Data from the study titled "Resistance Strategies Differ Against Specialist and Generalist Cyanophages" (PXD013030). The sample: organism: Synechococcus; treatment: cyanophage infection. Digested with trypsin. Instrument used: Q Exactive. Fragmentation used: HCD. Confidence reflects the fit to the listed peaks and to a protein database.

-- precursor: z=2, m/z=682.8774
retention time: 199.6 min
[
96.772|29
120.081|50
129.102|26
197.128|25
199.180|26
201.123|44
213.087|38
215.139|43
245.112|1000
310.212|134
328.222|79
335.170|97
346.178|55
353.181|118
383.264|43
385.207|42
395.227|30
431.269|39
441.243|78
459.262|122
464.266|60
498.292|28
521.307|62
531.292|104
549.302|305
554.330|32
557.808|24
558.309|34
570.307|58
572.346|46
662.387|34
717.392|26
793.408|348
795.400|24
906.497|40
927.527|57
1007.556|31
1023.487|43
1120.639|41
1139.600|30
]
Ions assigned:
245.112: y2 +PE
793.408: y8
906.497: y9 +I
215.139: b2 +LT
328.222: b3 +L
459.262: b4 +M
572.346: b5 +I
1120.639: b11
197.128: b2-H2O
310.212: b3-H2O
554.330: b5-H2O
431.269: a4
346.178: int. TLM
353.181: int. PGPT
395.227: int. PTPV
549.302: int. PGPTPV
Matches:
#1 LTLMIPGPTPVPE: almost certain
PTMs: none
Precursor error: -1.4 ppm
Matched intensity: 69%
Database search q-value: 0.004
Precursor neutral mass: 1363.740 Da
Cleavage: one end was not made by the enzyme
Stretches of unproven order: L1-T2, P6-V11, P12-E13